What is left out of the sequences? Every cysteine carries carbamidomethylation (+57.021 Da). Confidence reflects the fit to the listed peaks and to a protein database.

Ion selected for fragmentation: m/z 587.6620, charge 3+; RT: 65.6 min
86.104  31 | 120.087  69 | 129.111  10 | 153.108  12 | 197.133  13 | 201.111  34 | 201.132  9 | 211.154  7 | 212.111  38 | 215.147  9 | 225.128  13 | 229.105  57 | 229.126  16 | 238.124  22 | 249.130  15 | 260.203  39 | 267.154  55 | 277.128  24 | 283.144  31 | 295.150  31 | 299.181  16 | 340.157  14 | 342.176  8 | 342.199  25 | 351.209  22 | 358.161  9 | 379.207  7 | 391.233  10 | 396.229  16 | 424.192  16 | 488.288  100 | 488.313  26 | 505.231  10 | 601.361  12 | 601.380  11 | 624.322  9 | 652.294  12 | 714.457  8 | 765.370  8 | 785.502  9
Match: FFELDIPNALIPMIK (0.99)
Theoretical neutral mass: 1759.9583 Da
Error: +3.3 ppm
Assigned peaks:
- y2, 260.203
- a2, 267.154
- b2-H2O, 277.128
- internal PNA, 283.144
- b2, 295.150
- internal ELD-H2O, 340.157
- internal LDI, 342.199
- internal ELD, 358.161
- y3, 391.233
- internal IPNA, 396.229
- b3, 424.192
- y4, 488.288
- internal FELD, 505.231
- y5, 601.380
- b5, 652.294
- y6, 714.457
- b6, 765.370
- y7, 785.502

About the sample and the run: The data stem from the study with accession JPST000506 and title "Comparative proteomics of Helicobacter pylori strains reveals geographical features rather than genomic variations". Sample conditions: organism: Helicobacter pylori. Proteolysis was carried out with trypsin.